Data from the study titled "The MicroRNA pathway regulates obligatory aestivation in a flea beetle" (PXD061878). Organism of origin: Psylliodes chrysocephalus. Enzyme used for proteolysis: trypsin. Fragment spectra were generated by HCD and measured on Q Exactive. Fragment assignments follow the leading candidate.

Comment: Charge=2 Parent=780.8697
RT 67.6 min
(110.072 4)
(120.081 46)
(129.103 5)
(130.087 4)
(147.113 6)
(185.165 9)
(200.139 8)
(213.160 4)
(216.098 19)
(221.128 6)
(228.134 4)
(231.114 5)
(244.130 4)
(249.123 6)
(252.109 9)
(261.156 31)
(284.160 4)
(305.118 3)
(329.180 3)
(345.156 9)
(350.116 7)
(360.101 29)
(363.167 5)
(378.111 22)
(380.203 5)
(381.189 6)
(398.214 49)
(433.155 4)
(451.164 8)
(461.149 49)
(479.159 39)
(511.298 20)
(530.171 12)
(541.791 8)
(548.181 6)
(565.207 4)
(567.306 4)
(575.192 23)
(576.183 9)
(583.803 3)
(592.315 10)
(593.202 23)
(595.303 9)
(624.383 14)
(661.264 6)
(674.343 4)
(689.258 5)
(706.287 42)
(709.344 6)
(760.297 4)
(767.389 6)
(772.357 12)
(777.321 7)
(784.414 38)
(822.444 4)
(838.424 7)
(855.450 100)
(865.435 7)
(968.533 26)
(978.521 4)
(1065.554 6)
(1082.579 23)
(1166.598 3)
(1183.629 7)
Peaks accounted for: 147.11 y1 +K, 261.16 y2 +N, 398.21 y3 +H, 511.30 y4 +L, 624.38 y5 +L, 784.41 y6 +C[+57.0215], 855.45 y7 +A, 968.53 y8 +I, 1082.58 y9 +N, 541.79 y9^2+, 1183.63 y10 +T, 592.32 y10^2+, 378.11 b3 +C[+39.9949]SF, 479.16 b4 +T, 593.20 b5 +N, 706.29 b6 +I, 777.32 b7 +A, 129.10 y1-H2O, 130.09 y1-NH3, 244.13 y2-NH3, 380.20 y3-H2O, 381.19 y3-NH3, 767.39 y6-NH3, 838.42 y7-NH3, 1065.55 y9-NH3, 1166.60 y10-NH3, 583.80 y10-NH3^2+, 360.10 b3-H2O, 461.15 b4-H2O, 575.19 b5-H2O, 689.26 b6-NH3, 760.30 b7-NH3, 350.12 a3, 451.16 a4, 565.21 a5, 772.36 precursor-NH3^2+, 200.14 NI-CO internal, 216.10 TN internal, 221.13 FT-CO internal, 228.13 NI internal, 231.11 FT-H2O internal, 249.12 FT internal, 252.11 HN internal, 329.18 TNI internal, 345.16 IAC[+57.0215] internal, 363.17 FTN internal, 110.07 immonium H, 120.08 immonium F
Ranked matches:
#1 C[+39.9949]SFTNIAC[+57.0215]LLHNK [medium, 70%]
#2 another sequence or form [very low, 30%]
Observed mass: 1559.725 Da